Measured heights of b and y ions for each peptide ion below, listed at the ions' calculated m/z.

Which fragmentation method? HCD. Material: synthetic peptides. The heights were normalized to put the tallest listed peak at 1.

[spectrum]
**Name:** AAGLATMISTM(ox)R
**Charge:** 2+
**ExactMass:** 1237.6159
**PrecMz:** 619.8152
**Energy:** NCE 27
n	m/z (Th)	Intensity	assignment
1	143.081	0.12	b2
2	175.119	0.05	y1
3	200.103	0.45	b3
4	313.187	0.37	b4
5	322.154	0.01	y2
6	384.224	0.19	b5
7	423.202	0.09	y3
8	485.272	0.06	b6
9	510.234	0.47	y4
10	548.778	0.01	y10²⁺
11	616.312	0.06	b7
12	623.318	0.52	y5
13	729.396	0.03	b8
14	754.359	0.43	y6
15	855.406	0.97	y7
16	926.443	1.00	y8
17	1039.527	0.04	y9
18	1096.549	0.15	y10

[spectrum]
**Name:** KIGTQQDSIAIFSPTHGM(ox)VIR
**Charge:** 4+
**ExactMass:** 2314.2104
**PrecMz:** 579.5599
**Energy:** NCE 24
n	m/z (Th)	Intensity	assignment
1	175.119	0.08	y1
2	242.186	0.03	b2
3	386.203	0.03	b7²⁺
4	387.271	0.03	y3
5	425.229	0.08	y11³⁺
6	429.719	0.10	b8²⁺
7	463.747	0.24	y8²⁺
8	486.261	0.04	b9²⁺
9	507.263	0.36	y9²⁺
10	521.780	0.09	b10²⁺
11	578.322	0.07	b11²⁺
12	580.798	1.00	y10²⁺
13	637.340	0.45	y11²⁺
14	672.858	0.69	y12²⁺
15	692.018	0.03	y19³⁺
16	695.372	0.02	b13²⁺
17	729.400	0.07	y13²⁺
18	771.400	0.03	b7
19	772.916	0.04	y14²⁺
20	858.432	0.14	b8
21	926.488	0.04	y8
22	971.516	0.11	b9
23	1042.553	0.16	b10
24	1155.637	0.04	b11

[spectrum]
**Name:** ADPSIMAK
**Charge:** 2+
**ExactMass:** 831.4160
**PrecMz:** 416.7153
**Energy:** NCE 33
n	m/z (Th)	Intensity	assignment
1	147.113	0.82	y1
2	187.071	0.39	b2
3	218.150	0.35	y2
4	323.683	0.91	y6²⁺
5	349.190	0.43	y3
6	462.274	0.32	y4
7	549.307	1.00	y5
8	646.359	0.75	y6

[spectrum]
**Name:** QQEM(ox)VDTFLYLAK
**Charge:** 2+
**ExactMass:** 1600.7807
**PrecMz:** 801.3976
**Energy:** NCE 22
n	m/z (Th)	Intensity	assignment
1	147.113	0.17	y1
2	218.150	0.45	y2
3	257.124	0.29	b2
4	331.234	0.48	y3
5	386.167	0.08	b3
6	494.297	0.47	y4
7	533.202	0.05	b4
8	607.381	0.25	y5
9	608.818	0.15	y10²⁺
10	632.271	0.07	b5
11	673.339	0.26	y11²⁺
12	737.368	0.08	y12²⁺
13	747.298	0.03	b6
14	754.450	0.23	y6
15	848.345	0.01	b7
16	855.497	0.30	y7
17	970.524	1.00	y8
18	995.414	0.01	b8
19	1069.593	0.49	y9
20	1108.498	0.05	b9
21	1216.628	0.21	y10
22	1271.561	0.03	b10
23	1345.671	0.36	y11
24	1384.645	0.03	b11
25	1455.682	0.01	b12

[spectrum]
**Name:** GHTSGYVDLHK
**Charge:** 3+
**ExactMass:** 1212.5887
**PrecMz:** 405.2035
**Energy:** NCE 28
n	m/z (Th)	Intensity	assignment
1	147.113	0.07	y1
2	195.088	0.27	b2
3	199.132	0.07	y3²⁺
4	256.645	0.08	y4²⁺
5	284.172	0.30	y2
6	296.135	0.08	b3
7	302.130	0.02	b6²⁺
8	306.179	0.19	y5²⁺
9	351.664	0.01	b7²⁺
10	383.167	0.02	b4
11	387.711	0.04	y6²⁺
12	397.256	0.25	y3
13	409.177	0.01	b8²⁺
14	416.222	0.03	y7²⁺
15	440.189	0.38	b5
16	459.738	0.05	y8²⁺
17	510.261	0.06	y9²⁺
18	512.283	1.00	y4
19	534.249	0.02	b10²⁺
20	603.252	0.75	b6
21	611.351	0.41	y5
22	702.321	0.03	b7
23	774.414	0.03	y6
24	817.348	0.04	b8
25	831.436	0.06	y7
26	918.468	0.01	y8
27	930.432	0.01	b9

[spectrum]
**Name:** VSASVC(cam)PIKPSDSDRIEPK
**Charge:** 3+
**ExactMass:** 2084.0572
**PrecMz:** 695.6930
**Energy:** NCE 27
n	m/z (Th)	Intensity	assignment
1	147.113	0.23	y1
2	187.108	0.30	b2
3	244.166	0.47	y2
4	345.177	0.12	b4
5	422.730	0.10	y7²⁺
6	636.333	0.14	y11²⁺
7	741.402	0.50	y13²⁺
8	821.417	1.00	y14²⁺
9	870.951	0.39	y15²⁺
10	914.467	0.49	y16²⁺
11	921.457	0.57	b17²⁺
12	949.986	0.74	y17²⁺
13	993.502	0.68	y18²⁺
14	1143.564	0.23	y10

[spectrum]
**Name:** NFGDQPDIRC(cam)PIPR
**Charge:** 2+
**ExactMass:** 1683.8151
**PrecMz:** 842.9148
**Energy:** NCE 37
n	m/z (Th)	Intensity	assignment
1	175.119	0.21	y1
2	262.119	0.14	b2
3	272.172	0.26	y2
4	434.167	0.08	b4
5	456.266	1.00	y7²⁺
6	482.309	0.20	y4
7	513.779	0.10	y8²⁺
8	562.226	0.03	b5
9	562.306	0.09	y9²⁺
10	626.335	0.65	y10²⁺
11	642.339	0.20	y5
12	785.893	0.03	y13²⁺
13	911.524	0.11	y7
14	1123.604	0.03	y9

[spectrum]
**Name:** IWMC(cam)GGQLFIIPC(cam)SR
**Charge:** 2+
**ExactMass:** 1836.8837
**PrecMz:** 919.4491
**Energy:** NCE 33
n	m/z (Th)	Intensity	assignment
1	175.119	0.13	y1
2	300.171	0.28	b2
3	519.234	1.00	y4
4	632.318	0.31	y5
5	745.403	0.17	y6
6	833.343	0.04	b7
7	892.471	0.24	y7
8	1005.555	0.16	y8
9	1247.656	0.16	y11
10	1407.687	0.21	y12
11	1538.728	0.07	y13

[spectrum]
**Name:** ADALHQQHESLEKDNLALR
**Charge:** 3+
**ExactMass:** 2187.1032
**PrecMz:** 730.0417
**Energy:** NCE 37
n	m/z (Th)	Intensity	assignment
1	175.119	0.67	y1
2	187.071	0.54	b2
3	258.108	0.66	b3
4	288.203	0.12	y2
5	359.240	0.20	y3
6	415.248	0.08	y7²⁺
7	451.217	0.15	b8²⁺
8	472.324	0.18	y4
9	508.251	0.26	b5
10	515.739	0.23	b9²⁺
11	559.255	0.25	b10²⁺
12	586.367	1.00	y5
13	636.310	0.29	b6
14	644.349	0.07	y11²⁺
15	701.394	0.76	y6
16	712.878	0.16	y12²⁺
17	764.369	0.23	b7
18	829.489	0.76	y7
19	901.427	0.07	b8
20	909.466	0.24	y15²⁺
21	958.532	0.63	y8
22	1071.616	0.32	y9
23	1158.648	0.61	y10
24	1287.690	0.36	y11
25	1424.749	0.20	y12

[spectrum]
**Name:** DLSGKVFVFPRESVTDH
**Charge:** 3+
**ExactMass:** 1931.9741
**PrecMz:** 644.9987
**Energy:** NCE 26
n	m/z (Th)	Intensity	assignment
1	156.077	1.00	y1
2	229.118	0.40	b2
3	271.104	0.20	y2
4	316.150	0.13	b3
5	372.151	0.07	y3
6	373.172	0.04	b4
7	470.728	0.09	y8²⁺
8	471.220	0.04	y4
9	501.267	0.08	b5
10	544.262	0.16	y9²⁺
11	558.252	0.02	y5
12	593.796	0.14	y10²⁺
13	600.335	0.21	b6
14	667.330	0.59	y11²⁺
15	716.865	0.76	y12²⁺
16	731.888	0.06	b13²⁺
17	747.404	0.06	b7
18	780.912	0.15	y13²⁺
19	781.422	0.13	b14²⁺
20	809.423	0.37	y14²⁺
21	831.946	0.12	b15²⁺
22	846.472	0.09	b8
23	852.939	0.69	y15²⁺
24	889.460	0.72	b16²⁺
25	940.448	0.08	y8
26	993.540	0.03	b9
27	1087.517	0.08	y9
28	1333.654	0.04	y11

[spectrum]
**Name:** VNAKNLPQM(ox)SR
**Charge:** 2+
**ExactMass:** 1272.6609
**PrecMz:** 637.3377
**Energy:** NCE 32
n	m/z (Th)	Intensity	assignment
1	175.119	0.07	y1
2	214.119	0.39	b2
3	262.151	0.04	y2
4	285.156	0.21	b3
5	317.652	0.02	y5²⁺
6	409.186	0.03	y3
7	413.251	0.05	b4
8	495.263	0.21	y8²⁺
9	527.294	0.19	b5
10	530.782	0.18	y9²⁺
11	537.245	0.03	y4
12	587.803	0.21	y10²⁺
13	634.298	1.00	y5
14	640.378	0.18	b6
15	737.430	0.01	b7
16	747.382	0.31	y6
17	861.425	0.68	y7
18	865.489	0.01	b8
19	989.520	0.13	y8
20	1060.557	0.10	y9
21	1174.600	0.01	y10

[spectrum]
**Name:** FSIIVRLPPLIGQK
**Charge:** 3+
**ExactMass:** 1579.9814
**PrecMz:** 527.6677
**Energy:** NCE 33
n	m/z (Th)	Intensity	assignment
1	147.113	0.10	y1
2	223.142	0.01	y4²⁺
3	235.108	0.23	b2
4	275.171	0.04	y2
5	328.211	0.02	y6²⁺
6	332.193	0.26	y3
7	348.192	0.02	b3
8	358.726	0.04	b6²⁺
9	376.737	0.07	y7²⁺
10	415.268	0.01	b7²⁺
11	433.279	0.01	y8²⁺
12	445.277	0.12	y4
13	461.276	0.01	b4
14	463.795	0.01	b8²⁺
15	511.329	0.04	y9²⁺
16	512.321	0.01	b9²⁺
17	558.361	0.04	y5
18	560.864	0.30	y10²⁺
19	617.406	0.72	y11²⁺
20	655.414	0.18	y6
21	673.948	0.90	y12²⁺
22	716.445	0.06	b6
23	717.464	1.00	y13²⁺
24	752.466	0.17	y7
25	829.529	0.06	b7
26	865.551	0.04	y8
27	1021.652	0.01	y9
28	1120.720	0.01	y10
29	1136.719	0.01	b10
30	1233.804	0.01	y11
31	1306.825	0.01	b12

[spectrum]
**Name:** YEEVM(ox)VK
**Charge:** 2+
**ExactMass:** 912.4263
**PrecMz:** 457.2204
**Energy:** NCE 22
n	m/z (Th)	Intensity	assignment
1	147.113	0.02	y1
2	246.181	0.02	y2
3	293.113	0.53	b2
4	375.689	0.01	y6²⁺
5	393.217	0.06	y3
6	422.156	0.06	b3
7	492.285	0.14	y4
8	521.224	0.01	b4
9	621.328	1.00	y5
10	668.260	0.01	b5
11	750.370	0.35	y6
12	767.328	0.01	b6